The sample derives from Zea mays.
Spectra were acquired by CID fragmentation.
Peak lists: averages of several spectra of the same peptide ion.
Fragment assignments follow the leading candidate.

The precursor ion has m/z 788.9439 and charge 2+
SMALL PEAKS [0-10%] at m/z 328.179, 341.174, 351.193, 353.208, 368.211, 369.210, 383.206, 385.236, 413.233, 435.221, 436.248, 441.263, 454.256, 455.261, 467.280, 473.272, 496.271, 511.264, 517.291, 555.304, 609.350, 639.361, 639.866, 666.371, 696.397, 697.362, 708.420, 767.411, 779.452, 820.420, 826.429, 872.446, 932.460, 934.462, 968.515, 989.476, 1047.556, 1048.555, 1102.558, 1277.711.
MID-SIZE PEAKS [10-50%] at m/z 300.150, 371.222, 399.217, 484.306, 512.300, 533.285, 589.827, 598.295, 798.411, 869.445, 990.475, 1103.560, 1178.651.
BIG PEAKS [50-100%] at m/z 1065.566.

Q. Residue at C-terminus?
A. Arginine, i.e. R.

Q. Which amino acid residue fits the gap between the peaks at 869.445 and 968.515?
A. The spacing of 99.070 matches valine (V), whose residue mass is 99.068.

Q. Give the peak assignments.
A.
y3+ +HAR 383.206
y5+ +GA 511.264
y6+ +S 598.295
y7+ +V 697.362
y8+ +T 798.411
y9+ +A 869.445
y9++ 435.221
y10+ +V 968.515
y11+ +P 1065.566
y11++ 533.285
y12+ +L 1178.651
y12++ 589.827
y13+ +V 1277.711
y13++ 639.361
b3+ +ADI 300.150
b4+ +V 399.217
b5+ +L 512.300
b6+ +P 609.350
b7+ +V 708.420
b8+ +A 779.452
y11-H2O+ 1047.556
a4+ 371.222
a5+ 484.306
internal-DIV 328.179
internal-PVAT 369.210
internal-DIVL 441.263
internal-PVATVS 555.304
y13++ M+1 639.866

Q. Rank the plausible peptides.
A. ADIVLPVATVSGAHAR
Confidence: confident
Alternatives: none

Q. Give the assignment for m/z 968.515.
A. Identity of m/z 968.515: y10+ - the last 10 residues (VATVSGAHAR), charge 1+.